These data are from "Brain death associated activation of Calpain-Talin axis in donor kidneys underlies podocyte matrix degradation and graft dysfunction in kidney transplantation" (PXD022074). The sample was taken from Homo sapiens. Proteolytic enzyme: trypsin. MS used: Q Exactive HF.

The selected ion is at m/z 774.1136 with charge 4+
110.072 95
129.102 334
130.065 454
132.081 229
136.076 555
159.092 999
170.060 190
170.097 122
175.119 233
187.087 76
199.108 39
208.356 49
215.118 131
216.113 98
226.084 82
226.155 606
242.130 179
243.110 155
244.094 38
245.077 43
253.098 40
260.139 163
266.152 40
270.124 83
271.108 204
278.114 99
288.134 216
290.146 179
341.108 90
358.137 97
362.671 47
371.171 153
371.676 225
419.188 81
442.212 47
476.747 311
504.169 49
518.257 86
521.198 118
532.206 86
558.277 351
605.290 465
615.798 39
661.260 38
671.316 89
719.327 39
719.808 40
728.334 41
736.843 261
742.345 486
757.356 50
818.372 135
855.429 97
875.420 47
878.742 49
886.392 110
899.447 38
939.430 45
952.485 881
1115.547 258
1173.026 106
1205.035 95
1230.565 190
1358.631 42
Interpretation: WTTAPKPTM[+15.9949]ADELYNQDYPIHSVEDR - confident, 99%
Calculated monoisotopic mass: 3092.4186 Da; Mass error: +2.2 ppm; Share of listed intensity explained: 73%; Bonds covered: 17 of 25; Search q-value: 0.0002; Source protein: Glycine amidinotransferase, mitochondrial (GATM, P50440); Position in protein: 210-235; Observed mass: 3092.425 Da; Residues the ladder does not order: W1-T2, T3-A4, P5-K6, P7-D11, E12-L13
Peak annotations: 175.119 -> y1+ +R; 290.146 -> y2+ +D; 419.188 -> y3+ +E; 518.257 -> y4+ +V; 605.290 -> y5+ +S; 742.345 -> y6+ +H; 371.676 -> y6++; 855.429 -> y7+ +I; 952.485 -> y8+ +P; 476.747 -> y8++; 1115.547 -> y9+ +Y; 558.277 -> y9++; 1230.565 -> y10+ +D; 1358.631 -> y11+ +Q; 736.843 -> y12++ +N; 818.372 -> y13++ +Y; 939.430 -> y15++ +EL; 1205.035 -> y20++; 878.742 -> y22+++ +PK; 288.134 -> b2+ +WT; 362.671 -> y6-H2O++; 728.334 -> y12-NH3++; 270.124 -> b2-H2O+; 371.171 -> b3-H2O+; 442.212 -> b4-H2O+; 260.139 -> a2+; 199.108 -> PT internal; 226.155 -> PK internal; 243.110 -> NQ internal; 244.094 -> QD internal; 245.077 -> DE internal; 278.114 -> YN internal; 358.137 -> NQD internal; 521.198 -> YNQD internal; 532.206 -> PTM[+15.9949]AD internal; 110.072 -> H immonium; 136.076 -> Y immonium; 159.092 -> W immonium